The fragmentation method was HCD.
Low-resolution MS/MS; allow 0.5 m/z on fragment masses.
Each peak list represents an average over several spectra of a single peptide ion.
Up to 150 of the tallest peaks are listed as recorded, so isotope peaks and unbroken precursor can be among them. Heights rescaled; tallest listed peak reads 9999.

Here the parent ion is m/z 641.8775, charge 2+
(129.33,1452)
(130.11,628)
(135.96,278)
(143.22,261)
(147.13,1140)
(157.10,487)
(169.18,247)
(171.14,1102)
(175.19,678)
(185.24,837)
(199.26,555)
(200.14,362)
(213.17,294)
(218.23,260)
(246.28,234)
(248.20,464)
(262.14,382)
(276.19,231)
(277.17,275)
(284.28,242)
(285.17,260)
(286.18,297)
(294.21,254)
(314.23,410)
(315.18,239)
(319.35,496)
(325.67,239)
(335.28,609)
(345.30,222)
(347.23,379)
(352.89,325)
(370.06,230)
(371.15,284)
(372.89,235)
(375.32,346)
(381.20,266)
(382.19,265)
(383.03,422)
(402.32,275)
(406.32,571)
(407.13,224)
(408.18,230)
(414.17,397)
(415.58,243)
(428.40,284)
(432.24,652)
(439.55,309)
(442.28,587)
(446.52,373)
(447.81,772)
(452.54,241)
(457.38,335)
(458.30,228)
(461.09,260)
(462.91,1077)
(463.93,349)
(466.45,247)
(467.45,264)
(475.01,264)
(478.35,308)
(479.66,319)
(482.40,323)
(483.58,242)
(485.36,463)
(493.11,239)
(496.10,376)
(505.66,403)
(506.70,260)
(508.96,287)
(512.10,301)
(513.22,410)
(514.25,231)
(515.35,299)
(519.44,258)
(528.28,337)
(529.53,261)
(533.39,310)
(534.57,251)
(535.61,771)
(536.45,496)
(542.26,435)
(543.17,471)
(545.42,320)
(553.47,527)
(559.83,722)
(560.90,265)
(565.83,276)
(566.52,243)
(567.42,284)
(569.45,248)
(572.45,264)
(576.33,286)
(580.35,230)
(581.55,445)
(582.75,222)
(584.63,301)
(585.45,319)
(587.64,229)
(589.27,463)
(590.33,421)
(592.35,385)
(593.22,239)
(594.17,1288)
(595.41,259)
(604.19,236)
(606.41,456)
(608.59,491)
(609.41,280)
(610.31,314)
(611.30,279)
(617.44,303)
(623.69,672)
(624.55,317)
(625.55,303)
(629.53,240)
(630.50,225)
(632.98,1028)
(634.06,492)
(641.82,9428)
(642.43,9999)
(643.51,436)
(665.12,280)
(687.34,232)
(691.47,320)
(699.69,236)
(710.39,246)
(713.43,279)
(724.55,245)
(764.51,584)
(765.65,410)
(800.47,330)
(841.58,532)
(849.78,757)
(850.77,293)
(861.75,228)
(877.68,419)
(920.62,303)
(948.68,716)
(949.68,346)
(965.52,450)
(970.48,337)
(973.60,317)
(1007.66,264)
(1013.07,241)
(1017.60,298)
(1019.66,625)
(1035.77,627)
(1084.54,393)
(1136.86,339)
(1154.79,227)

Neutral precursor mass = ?
1281.740 Da, where the mass equals 2 times (m/z − 1.00728).

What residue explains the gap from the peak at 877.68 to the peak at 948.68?
Subtraction gives 71.00, which matches the residue mass of alanine (A) (71.04).

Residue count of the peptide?
12 residues long.

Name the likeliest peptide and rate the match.
* VVSRPPQIASTK: 0.99

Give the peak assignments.
147.13: y1
171.14: a2
632.98: precursor-H2O(2+)
948.68: b9
1035.77: b10
335.28: y3
442.28: b4
764.51: b7
406.32: y4
199.26: b2
841.58: y8
543.17: y10(2+)
248.20: y2
877.68: b8
949.68: b9 13C
286.18: b3
519.44: y5